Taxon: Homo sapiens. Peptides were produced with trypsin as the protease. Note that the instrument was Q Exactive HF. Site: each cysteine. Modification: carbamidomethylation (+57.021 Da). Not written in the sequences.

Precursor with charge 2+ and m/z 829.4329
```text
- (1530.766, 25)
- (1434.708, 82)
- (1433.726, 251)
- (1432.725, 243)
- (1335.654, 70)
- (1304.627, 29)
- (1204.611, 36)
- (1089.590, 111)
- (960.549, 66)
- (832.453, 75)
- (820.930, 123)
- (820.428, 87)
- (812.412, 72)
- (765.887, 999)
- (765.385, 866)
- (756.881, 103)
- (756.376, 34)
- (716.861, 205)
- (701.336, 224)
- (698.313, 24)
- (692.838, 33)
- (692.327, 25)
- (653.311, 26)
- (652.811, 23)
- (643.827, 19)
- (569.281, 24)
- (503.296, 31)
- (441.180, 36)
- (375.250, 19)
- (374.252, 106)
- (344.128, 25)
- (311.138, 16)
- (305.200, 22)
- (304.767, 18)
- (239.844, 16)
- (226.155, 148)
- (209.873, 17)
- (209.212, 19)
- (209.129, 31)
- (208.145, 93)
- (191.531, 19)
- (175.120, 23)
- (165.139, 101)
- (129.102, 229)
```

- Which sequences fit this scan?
  KPPMDEKSLEEARK
Confidence: 99%
Close rivals: nothing close

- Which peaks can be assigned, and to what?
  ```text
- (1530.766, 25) [?]
- (1434.708, 82) [?]
- (1433.726, 251) [y12 13C]
- (1432.725, 243) [y12]
- (1335.654, 70) [y11]
- (1304.627, 29) [?]
- (1204.611, 36) [y10]
- (1089.590, 111) [y9]
- (960.549, 66) [y8]
- (832.453, 75) [y7]
- (820.930, 123) [precursor-NH3²⁺]
- (820.428, 87) [precursor-H2O²⁺]
- (812.412, 72) [?]
- (765.887, 999) [y13²⁺ 13C]
- (765.385, 866) [y13²⁺]
- (756.881, 103) [y13-NH3²⁺]
- (756.376, 34) [b13²⁺]
- (716.861, 205) [y12²⁺]
- (701.336, 224) [?]
- (698.313, 24) [b6]
- (692.838, 33) [?]
- (692.327, 25) [?]
- (653.311, 26) [?]
- (652.811, 23) [?]
- (643.827, 19) [?]
- (569.281, 24) [b5]
- (503.296, 31) [y4]
- (441.180, 36) [PPMD internal]
- (375.250, 19) [?]
- (374.252, 106) [y3]
- (344.128, 25) [PMD internal]
- (311.138, 16) [?]
- (305.200, 22) [b3-H2O]
- (304.767, 18) [?]
- (239.844, 16) [?]
- (226.155, 148) [b2]
- (209.873, 17) [?]
- (209.212, 19) [?]
- (209.129, 31) [b2-NH3]
- (208.145, 93) [b2-H2O]
- (191.531, 19) [?]
- (175.120, 23) [?]
- (165.139, 101) [?]
- (129.102, 229) [y1-H2O]
```

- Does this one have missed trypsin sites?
  Total missed: 2 (after K7 and R13).